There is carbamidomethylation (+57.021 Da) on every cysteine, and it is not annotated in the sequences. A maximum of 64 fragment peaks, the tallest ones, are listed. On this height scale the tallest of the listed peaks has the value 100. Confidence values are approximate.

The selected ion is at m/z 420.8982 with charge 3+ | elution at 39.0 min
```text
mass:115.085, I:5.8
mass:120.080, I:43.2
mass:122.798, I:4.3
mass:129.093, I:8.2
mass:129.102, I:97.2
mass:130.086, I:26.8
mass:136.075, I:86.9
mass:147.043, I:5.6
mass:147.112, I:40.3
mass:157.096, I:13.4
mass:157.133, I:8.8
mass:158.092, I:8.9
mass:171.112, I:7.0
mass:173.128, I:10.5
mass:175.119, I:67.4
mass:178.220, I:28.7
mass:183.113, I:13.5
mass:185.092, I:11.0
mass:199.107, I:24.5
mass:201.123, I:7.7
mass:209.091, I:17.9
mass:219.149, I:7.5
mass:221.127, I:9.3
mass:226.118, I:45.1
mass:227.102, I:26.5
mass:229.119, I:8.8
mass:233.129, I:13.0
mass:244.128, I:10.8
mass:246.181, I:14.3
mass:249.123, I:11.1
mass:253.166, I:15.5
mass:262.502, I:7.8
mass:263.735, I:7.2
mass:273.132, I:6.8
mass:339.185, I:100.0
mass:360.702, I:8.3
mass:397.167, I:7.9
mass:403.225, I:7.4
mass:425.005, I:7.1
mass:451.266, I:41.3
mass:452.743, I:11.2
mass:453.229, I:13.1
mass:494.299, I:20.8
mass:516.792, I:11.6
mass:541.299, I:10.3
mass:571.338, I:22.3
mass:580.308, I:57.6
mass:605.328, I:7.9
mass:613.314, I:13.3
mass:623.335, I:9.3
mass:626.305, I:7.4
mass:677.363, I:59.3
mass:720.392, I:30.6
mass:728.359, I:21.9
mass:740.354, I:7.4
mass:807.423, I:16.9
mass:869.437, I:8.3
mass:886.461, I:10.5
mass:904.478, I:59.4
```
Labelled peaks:
147.112	y(1)
246.181	y(2)
494.299	y(4)
623.335	y(5)
720.392	y(6)
360.702	y(6)^2
807.423	y(7)
904.478	y(8)
452.743	y(8)^2
516.792	y(9)^2
229.119	b(2)
541.299	b(5)
129.102	y(1)-H2O
130.086	y(1)-NH3
605.328	y(5)-H2O
886.461	y(8)-H2O
201.123	a(2)
120.080	Imm-F
Possible peptides:
* LDKPSPETFVK (prob. 99%)
PTMs: none; Elemental formula: C58H93N13O18; Monoisotopic mass: 1259.6762 Da; Precursor mass error: -2.7 ppm; Share of listed intensity explained: 34%; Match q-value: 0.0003; Residues the ladder does not order: L1-D2, T8-F9

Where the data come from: The biological source of the sample is Homo sapiens. Digestion enzyme: trypsin. Recorded on Orbitrap Fusion Lumos.